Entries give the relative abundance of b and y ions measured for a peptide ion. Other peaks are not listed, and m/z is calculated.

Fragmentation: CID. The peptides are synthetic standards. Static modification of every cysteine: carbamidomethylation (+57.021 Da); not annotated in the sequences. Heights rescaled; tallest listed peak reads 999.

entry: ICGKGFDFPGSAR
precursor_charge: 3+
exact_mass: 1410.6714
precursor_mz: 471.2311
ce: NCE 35
m_z: [167.0977,175.1190,195.6084,230.1228,244.1348,246.1561,274.1220,317.6690,331.1435,332.1678,333.1881,375.1825,390.2096,459.2384,463.2155,487.2623,511.7419,516.2599,540.2526,541.2749,569.7856,583.7686,634.3307,649.8010,663.3283,749.3577,778.3552,896.4261,925.4236,953.4476,1081.5425]
intensity: [2,24,1,5,737,30,121,101,17,17,59,10,600,52,459,999,84,6,10,16,800,14,124,715,35,22,94,4,263,14,1]
assignment: ["y3²⁺","y1","y4²⁺","b4²⁺","y5²⁺","y2","b2","y6²⁺","b3","b6²⁺","y3","y7²⁺","y4","b4","b8²⁺","y5","b9²⁺","b5","b10²⁺","y10²⁺","y11²⁺","b11²⁺","y6","y12²⁺","b6","y7","b7","y8","b8","y9","y10"]

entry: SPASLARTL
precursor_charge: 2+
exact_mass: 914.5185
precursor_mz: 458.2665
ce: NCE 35
m_z: [132.1019,185.0921,233.1496,256.1292,287.1896,330.7056,342.1954,343.1612,366.2242,389.2507,392.7192,414.7505,527.2824,573.3719,660.4039,683.3835,731.4410,784.4312,828.4938]
intensity: [27,365,260,490,64,12,117,403,242,406,562,757,155,833,999,318,676,241,13]
assignment: ["y1","b2","y2","b3","y5²⁺","y6²⁺","b7²⁺","b4","y7²⁺","y3","b8²⁺","y8²⁺","b6","y5","y6","b7","y7","b8","y8"]

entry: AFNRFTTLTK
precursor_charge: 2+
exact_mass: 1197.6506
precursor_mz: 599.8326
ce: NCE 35
m_z: [219.1128,248.1605,282.1736,318.6663,333.1557,355.7078,361.2445,419.7140,462.2922,476.2560,489.2568,490.7798,526.7798,563.3399,564.3140,636.3253,710.4083,737.3729,838.4206,866.5094,951.5047,980.5524,1052.5524]
intensity: [20,383,3,4,3,8,119,17,253,21,131,67,184,134,96,76,117,241,278,22,999,63,619]
assignment: ["b2","y2","y5²⁺","b5²⁺","b3","y6²⁺","y3","b7²⁺","y4","b8²⁺","b4","y8²⁺","b9²⁺","y5","y9²⁺","b5","y6","b6","b7","y7","b8","y8","b9"]

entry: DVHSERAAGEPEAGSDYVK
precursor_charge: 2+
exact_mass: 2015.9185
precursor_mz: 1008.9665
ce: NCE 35
m_z: [352.1616,409.2445,439.1936,462.2201,524.2715,526.7414,568.2361,575.2678,576.2644,611.3035,639.7891,647.3015,668.3250,675.3077,703.8184,724.3373,725.3521,739.3621,747.3344,795.3744,804.8479,866.4115,868.4047,886.3795,901.9188,923.4330,935.9138,965.4575,1052.4756,1094.5000,1149.5283,1151.5215,1222.5586,1278.5709,1293.5957,1349.6080,1406.6295,1449.6969,1493.6615,1578.7395,1608.6885,1665.7715,1771.7518,1802.8303,1870.8202]
intensity: [36,137,16,2,29,7,30,21,9,28,34,4,100,62,28,73,36,209,61,123,362,204,30,220,194,125,394,669,999,21,25,129,55,282,55,144,54,70,50,20,289,45,34,1,17]
assignment: ["b3","y3","b4","b9²⁺","y4","b10²⁺","b5","b11²⁺","y11²⁺","y5","b12²⁺","y13²⁺","y6","b13²⁺","b14²⁺","b6","y14²⁺","y7","b15²⁺","b7","b16²⁺","b8","y8","b17²⁺","y17²⁺","b9","b18²⁺","y9","b10","y10","b11","y11","y12","b12","y13","b13","b14","y14","b15","y15","b16","y16","b17","y17","b18"]